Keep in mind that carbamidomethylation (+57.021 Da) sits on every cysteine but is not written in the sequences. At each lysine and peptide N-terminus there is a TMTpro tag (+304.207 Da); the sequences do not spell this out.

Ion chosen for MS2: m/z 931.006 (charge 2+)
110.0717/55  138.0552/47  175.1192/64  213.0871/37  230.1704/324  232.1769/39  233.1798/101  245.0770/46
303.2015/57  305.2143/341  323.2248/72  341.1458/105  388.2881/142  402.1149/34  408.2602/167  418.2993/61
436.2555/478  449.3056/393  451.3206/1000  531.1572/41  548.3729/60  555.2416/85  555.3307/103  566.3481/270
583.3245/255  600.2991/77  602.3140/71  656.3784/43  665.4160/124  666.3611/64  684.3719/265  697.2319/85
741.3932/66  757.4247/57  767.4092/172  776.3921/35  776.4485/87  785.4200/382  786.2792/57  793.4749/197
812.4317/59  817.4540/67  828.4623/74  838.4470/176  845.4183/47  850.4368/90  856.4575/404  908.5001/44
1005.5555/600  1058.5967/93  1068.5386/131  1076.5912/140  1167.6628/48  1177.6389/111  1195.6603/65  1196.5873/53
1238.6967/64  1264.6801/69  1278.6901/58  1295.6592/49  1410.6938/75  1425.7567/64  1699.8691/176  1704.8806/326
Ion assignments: y(1) (451.3206) | y(2) (566.3481) | y(3) (665.4160) | y(4) (793.4749) | y(5) (908.5001) | y(6) (1005.5555) | y(7) (1076.5912) | y(8) (1177.6389) | y(9) (1278.6901) | y(10) (1425.7567) | b(1) (436.2555) | b(2) (583.3245) | b(3) (684.3719) | b(4) (785.4200) | b(5) (856.4575) | b(7) (1068.5386) | b(8) (1196.5873) | b(9) (1295.6592) | b(10) (1410.6938) | y(4)-NH3 (776.4485) | b(3)-H2O (666.3611) | b(4)-H2O (767.4092) | b(5)-H2O (838.4470) | a(1) (408.2602) | a(2) (555.3307) | a(3) (656.3784) | a(4) (757.4247) | a(5) (828.4623) | PD internal (213.0871) | PDQ internal (341.1458) | PDQVD internal (555.2416) | whole tag (305.2143)
Putative peptide: MFTTAPDQVDK, 0.99
Modifications: only the fixed ones; Chemical formula: C70[13C]14H135N15[15N]4O25S; Calculated mass: 1859.9948 Da; Matched intensity: 67%; Backbone bonds with an ion: 10 of 10; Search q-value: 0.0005; Precursor neutral mass: 1859.997 Da; Order taken from the database: none

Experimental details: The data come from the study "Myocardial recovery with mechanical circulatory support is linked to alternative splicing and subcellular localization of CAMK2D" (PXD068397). Taxonomy: Homo sapiens. Enzyme used for proteolysis: trypsin. The mass spectrometer was Q Exactive HF-X. Multiply charged fragments may be listed at their singly charged m/z, since the data were charge-deconvoluted.